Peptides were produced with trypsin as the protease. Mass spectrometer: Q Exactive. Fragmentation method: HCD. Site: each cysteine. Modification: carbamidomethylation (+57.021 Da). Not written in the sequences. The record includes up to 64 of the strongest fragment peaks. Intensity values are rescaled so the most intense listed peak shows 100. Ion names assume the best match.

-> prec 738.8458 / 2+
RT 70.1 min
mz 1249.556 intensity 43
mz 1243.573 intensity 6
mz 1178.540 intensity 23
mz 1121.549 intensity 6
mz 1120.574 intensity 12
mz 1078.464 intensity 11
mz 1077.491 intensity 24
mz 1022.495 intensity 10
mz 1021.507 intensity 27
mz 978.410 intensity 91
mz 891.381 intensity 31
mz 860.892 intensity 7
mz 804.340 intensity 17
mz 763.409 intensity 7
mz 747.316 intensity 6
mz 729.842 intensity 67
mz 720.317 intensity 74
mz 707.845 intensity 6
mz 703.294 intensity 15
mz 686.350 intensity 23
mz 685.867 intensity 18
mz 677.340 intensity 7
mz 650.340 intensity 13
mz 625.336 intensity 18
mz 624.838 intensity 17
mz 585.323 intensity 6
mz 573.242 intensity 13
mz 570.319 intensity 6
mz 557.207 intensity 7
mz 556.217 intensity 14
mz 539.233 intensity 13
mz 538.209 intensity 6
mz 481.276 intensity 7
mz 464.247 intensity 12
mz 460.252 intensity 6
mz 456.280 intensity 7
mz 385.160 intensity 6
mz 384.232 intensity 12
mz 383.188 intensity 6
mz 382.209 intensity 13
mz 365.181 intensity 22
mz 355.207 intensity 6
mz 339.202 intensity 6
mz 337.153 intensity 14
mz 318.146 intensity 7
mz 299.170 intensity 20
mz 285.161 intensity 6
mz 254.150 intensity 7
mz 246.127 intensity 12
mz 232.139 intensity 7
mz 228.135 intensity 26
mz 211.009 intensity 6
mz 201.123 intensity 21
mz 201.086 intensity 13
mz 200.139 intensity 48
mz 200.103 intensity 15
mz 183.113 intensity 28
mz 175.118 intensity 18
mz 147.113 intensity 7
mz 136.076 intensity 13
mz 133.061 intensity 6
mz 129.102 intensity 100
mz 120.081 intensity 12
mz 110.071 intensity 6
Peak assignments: 175.12 is y1 +R | 232.14 is y2 +G | 460.25 is y4 +EV | 747.32 is y7 +GDD | 804.34 is y8 +G | 891.38 is y9 +S | 978.41 is y10 +S | 1077.49 is y11 +V | 1178.54 is y12 +T | 1249.56 is y13 +A | 228.14 is b2 +QV | 299.17 is b3 +A | 382.21 is b4-H2O | 383.19 is b4-NH3 | 481.28 is b5-H2O | 200.14 is a2 | 729.84 is precursor-H2O²⁺
Candidate sequences:
* QVATVSSGGDDEVGR, probability 0.90
Chemical formula: C58H97N19O26
Monoisotopic mass: 1475.6852 Da
Cleavages seen: 10 of 14
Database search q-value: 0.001
Neutral mass: 1475.677 Da
Order taken from the database: Q1-V2, G9-D11, E12-V13